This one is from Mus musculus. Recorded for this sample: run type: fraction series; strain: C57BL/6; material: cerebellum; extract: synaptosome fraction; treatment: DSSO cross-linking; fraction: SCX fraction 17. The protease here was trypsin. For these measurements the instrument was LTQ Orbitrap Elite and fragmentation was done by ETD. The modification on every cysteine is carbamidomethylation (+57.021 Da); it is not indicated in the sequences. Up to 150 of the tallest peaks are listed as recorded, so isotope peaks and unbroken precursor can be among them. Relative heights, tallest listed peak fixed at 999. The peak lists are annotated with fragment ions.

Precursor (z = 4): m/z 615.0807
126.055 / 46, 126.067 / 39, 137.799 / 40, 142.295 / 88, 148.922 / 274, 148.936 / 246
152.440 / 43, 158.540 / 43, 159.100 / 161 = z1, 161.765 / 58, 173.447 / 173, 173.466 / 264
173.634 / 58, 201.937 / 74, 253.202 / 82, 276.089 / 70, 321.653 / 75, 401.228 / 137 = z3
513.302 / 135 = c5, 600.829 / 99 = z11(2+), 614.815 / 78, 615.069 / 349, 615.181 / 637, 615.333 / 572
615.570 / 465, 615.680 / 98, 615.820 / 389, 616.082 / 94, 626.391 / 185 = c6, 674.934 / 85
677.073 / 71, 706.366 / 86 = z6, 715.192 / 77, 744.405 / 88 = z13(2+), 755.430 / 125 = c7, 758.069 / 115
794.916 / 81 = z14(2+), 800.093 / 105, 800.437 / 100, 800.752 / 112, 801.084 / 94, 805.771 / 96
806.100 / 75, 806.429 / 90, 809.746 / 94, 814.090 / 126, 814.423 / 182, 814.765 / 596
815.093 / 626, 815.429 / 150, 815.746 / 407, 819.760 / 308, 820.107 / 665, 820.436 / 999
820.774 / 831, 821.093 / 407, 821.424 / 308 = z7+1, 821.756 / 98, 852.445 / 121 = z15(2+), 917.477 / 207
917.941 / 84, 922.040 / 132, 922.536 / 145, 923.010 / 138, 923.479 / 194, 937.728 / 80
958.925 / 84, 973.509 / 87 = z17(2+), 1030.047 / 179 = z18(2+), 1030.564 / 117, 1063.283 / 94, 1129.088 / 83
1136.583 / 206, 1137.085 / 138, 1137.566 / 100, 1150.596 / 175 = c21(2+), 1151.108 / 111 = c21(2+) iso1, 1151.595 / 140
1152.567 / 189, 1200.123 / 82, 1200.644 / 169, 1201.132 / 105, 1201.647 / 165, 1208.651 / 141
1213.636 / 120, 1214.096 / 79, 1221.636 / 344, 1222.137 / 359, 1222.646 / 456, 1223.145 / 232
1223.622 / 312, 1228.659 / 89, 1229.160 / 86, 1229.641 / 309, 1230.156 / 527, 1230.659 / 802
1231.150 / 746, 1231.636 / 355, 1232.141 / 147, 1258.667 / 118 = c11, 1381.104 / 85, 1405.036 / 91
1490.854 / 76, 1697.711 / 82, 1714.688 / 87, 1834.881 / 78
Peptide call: LGDPLLEDTRMGPLINAPHLER
Chance of being right: 90%
Other possibilities: none
Modified residues: none | Calculated mass: 2456.2846 Da | Error: +3.7 ppm | Explained intensity: 10% | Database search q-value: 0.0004 | Organism: Mus musculus